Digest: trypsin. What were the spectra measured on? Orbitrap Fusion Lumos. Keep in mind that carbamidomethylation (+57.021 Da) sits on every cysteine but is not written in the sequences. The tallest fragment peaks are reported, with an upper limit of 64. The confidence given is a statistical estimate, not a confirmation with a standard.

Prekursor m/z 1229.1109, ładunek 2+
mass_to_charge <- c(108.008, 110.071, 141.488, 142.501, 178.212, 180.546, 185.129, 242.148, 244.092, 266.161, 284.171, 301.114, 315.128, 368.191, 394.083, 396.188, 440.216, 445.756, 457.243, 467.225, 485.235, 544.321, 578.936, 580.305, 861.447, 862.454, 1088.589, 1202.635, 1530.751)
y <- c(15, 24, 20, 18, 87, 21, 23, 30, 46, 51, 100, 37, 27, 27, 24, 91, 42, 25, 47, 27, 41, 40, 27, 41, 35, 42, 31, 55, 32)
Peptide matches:
- LGAGDAIAEENVDDIISTEFIHK, probability 0.90
PTMs: none
Chemical formula: C107H169N27O39
Explained intensity: 62%
Bonds covered: 7 of 22
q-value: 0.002
Measured neutral mass: 2456.207 Da
Order not shown by the fragments: L1-A3, G4-A6, I7-E10, N11-D13, D14-I16, S17-E19, F20-I21, H22-K23
Fragment annotation: imm H (110.071), int AI (185.129), b3 (242.148), int EN (244.092), y2-H2O (266.161), y2 (284.171), int GAGD (301.114), int AGDA (315.128), b5-H2O (396.188), b6-H2O (467.225), b6 (485.235), y4 (544.321), b7-H2O (580.305), y7 (861.447), y10 (1202.635), y13 (1530.751)